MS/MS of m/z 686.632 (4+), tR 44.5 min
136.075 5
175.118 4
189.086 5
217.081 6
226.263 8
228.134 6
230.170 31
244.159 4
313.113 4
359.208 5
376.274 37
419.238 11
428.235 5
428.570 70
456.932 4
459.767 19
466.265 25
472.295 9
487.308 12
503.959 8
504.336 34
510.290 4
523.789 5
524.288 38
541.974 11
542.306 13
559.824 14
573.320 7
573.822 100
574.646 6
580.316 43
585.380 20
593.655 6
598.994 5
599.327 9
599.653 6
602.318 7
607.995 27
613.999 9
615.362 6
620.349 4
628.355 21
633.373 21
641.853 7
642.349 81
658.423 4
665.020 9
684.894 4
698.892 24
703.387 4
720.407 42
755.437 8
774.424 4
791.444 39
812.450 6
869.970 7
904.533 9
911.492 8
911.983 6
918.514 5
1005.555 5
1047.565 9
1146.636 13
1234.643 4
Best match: [+229.1629]-DK[+229.1629]TDEVHLLNDTLASEQK[+229.1629]
Match probability: 0.99
Molecular formula: C110[13C]12H202N27[15N]3O40
Cleavages seen: 14 of 17
Organism: Homo sapiens
Neutral mass: 2742.499 Da
Residues the ladder does not order: D1-D4
Fragment ions: internal-TD-CO at 189.09, internal-TD at 217.08, internal-LN at 228.13, intact tag at 230.17, y2-NH3(2+) at 244.16, y1 at 376.27, b7(3+) at 428.57, b4(2+) at 459.77, b8(3+) at 466.27, y2-NH3 at 487.31, b9(3+) at 503.96, y2 at 504.34, b5(2+) at 524.29, b10(3+) at 541.97, b10(3+) M+1 at 542.31, b6(2+) at 573.82, b11(3+) at 580.32, b12(3+) at 614.00, y3-H2O at 615.36, y3 at 633.37, b7(2+) at 642.35, b8(2+) at 698.89, y4-NH3 at 703.39, y4 at 720.41, b9(2+) at 755.44, y5-NH3 at 774.42, y5 at 791.44, b10(2+) at 812.45, b11(2+) at 869.97, y6 at 904.53, b12-H2O(2+) at 911.49, b12-NH3(2+) at 911.98, b5 at 1047.57, b6 at 1146.64, y9 at 1234.64

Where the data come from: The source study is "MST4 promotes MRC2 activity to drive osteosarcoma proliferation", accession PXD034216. The analysed material came from Homo sapiens. Experimental condition: strain: SaOS-2; material: osteosarcoma cells; tmt mix: MST4 overexpression and empty vector control, three replicates each. The protease used was trypsin. Mass spectrometer: Orbitrap Fusion. Fragmentation method: HCD.